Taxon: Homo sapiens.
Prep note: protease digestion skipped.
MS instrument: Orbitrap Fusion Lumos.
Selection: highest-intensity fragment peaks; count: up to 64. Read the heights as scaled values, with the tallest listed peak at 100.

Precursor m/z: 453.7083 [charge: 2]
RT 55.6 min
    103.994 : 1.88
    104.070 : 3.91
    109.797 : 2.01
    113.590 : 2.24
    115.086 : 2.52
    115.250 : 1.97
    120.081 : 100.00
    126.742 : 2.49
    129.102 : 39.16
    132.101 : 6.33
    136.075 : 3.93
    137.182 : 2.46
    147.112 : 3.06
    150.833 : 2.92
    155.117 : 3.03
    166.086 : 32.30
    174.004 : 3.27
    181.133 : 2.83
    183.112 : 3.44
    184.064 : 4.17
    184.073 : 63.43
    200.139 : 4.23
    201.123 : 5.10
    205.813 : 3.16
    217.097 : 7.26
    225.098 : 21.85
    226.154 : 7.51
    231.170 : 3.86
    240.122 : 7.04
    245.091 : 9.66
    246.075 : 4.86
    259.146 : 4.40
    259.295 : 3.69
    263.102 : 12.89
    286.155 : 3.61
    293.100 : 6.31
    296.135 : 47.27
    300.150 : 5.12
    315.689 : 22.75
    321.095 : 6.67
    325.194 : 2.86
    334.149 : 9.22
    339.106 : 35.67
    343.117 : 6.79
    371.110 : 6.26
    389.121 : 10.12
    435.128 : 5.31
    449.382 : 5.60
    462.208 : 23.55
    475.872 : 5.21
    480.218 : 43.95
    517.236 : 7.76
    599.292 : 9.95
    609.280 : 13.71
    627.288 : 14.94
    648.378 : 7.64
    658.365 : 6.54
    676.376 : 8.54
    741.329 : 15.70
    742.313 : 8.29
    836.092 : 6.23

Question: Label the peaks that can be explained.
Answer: 166.09 is y1 | 225.10 is b2 | 296.14 is b3 | 480.22 is b5 | 627.29 is b6 | 741.33 is b7 | 263.10 is y2-NH3 | 462.21 is b5-H2O | 609.28 is b6-H2O | 599.29 is a6 | 120.08 is imm. F

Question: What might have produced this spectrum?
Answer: SHAPSFNF
Match confidence: good
Competing matches: none in contention